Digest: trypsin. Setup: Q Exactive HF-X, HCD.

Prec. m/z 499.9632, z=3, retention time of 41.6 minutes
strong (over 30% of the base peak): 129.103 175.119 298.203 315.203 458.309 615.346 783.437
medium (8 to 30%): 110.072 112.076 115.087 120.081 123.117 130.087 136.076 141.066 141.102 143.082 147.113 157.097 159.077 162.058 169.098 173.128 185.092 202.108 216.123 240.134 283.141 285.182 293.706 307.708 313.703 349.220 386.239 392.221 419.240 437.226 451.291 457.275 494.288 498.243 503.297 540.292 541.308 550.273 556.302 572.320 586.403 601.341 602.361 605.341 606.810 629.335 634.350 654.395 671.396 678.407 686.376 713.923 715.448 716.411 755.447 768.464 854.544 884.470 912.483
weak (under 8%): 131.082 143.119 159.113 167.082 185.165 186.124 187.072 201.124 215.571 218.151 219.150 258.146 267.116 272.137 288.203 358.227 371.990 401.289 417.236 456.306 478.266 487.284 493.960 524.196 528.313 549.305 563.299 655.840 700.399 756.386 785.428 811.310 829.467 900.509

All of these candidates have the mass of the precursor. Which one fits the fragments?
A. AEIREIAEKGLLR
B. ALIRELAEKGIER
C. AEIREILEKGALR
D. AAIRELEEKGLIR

AAIRELEEKGLIR, option D. How many b and y ions match? 13 for A, 3 for B, 3 for C and 17 for D.

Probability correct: 99%
Peaks accounted for: 115.087 = a2, 143.082 = b2, 175.119 = y1, 288.203 = y2, 293.706 = y5++, 349.220 = y6-H2O++, 358.227 = y6++, 392.221 = b7++, 401.289 = y3, 458.309 = y4, 493.960 = p-H2O+++, 494.288 = p-NH3+++, 540.292 = b10-H2O++, 541.308 = b5, 549.305 = b10++, 586.403 = y5, 654.395 = b6, 678.407 = y11++, 713.923 = y12++, 715.448 = y6, 755.447 = a7, 783.437 = b7, 912.483 = b8